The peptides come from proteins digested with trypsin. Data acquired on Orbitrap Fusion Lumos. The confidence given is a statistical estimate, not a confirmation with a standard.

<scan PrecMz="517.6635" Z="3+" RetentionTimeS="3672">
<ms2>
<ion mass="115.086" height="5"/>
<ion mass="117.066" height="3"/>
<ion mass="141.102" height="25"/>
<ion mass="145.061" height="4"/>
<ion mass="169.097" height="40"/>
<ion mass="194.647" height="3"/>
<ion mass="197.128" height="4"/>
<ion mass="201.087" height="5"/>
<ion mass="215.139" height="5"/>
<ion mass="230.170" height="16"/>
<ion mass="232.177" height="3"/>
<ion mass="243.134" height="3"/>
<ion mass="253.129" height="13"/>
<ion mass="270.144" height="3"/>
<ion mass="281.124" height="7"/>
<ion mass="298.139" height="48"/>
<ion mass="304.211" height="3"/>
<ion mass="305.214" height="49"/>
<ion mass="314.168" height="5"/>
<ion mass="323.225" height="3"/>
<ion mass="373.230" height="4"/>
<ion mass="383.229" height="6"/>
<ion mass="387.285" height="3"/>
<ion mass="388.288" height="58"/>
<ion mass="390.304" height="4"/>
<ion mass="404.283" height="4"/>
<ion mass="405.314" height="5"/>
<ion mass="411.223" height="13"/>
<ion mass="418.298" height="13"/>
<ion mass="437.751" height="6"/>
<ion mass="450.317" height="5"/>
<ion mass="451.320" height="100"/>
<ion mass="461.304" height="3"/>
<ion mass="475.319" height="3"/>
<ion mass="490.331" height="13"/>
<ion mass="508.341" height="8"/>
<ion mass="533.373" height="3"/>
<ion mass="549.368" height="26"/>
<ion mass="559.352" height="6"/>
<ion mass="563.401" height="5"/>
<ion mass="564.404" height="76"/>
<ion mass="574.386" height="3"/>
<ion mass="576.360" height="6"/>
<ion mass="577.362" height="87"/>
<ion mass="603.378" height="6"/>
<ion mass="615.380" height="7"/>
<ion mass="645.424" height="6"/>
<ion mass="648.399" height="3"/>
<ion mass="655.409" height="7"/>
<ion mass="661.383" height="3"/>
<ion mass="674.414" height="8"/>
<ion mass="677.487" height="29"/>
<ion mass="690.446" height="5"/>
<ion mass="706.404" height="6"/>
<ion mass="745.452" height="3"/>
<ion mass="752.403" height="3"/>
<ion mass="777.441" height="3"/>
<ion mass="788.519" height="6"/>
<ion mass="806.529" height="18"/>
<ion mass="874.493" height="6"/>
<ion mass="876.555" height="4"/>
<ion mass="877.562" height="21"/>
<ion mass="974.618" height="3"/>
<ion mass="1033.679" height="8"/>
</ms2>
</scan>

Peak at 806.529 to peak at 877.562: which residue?
The match is alanine (A): gap 71.033, residue mass 71.037.

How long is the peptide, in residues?
Number of residues: 9.

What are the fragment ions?
451.320,y1+ +K(+304.21)
564.404,y2+ +L
677.487,y3+ +L
806.529,y4+ +E
877.562,y5+ +A
974.618,y6+ +P
145.061,b2+ +SG
577.362,b3+ +K(+304.21)
674.414,b4+ +P
745.452,b5+ +A
373.230,b5++
874.493,b6+ +E
437.751,b6++
788.519,y4-H2O+
559.352,b3-H2O+
117.066,a2+
549.368,a3+
141.102,int PA-CO
169.097,int PA
201.087,int AE
215.139,int EL-CO
243.134,int EL
298.139,int PAE
314.168,int AEL
411.223,int PAEL
490.331,int GK(+304.21)
305.214,whole tag

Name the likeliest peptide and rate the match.
SGK(+304.21)PAELLK(+304.21) (prob. 99%)

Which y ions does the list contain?
y1, y2, y3, y4, y5 and y6.

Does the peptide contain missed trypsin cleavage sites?
None present.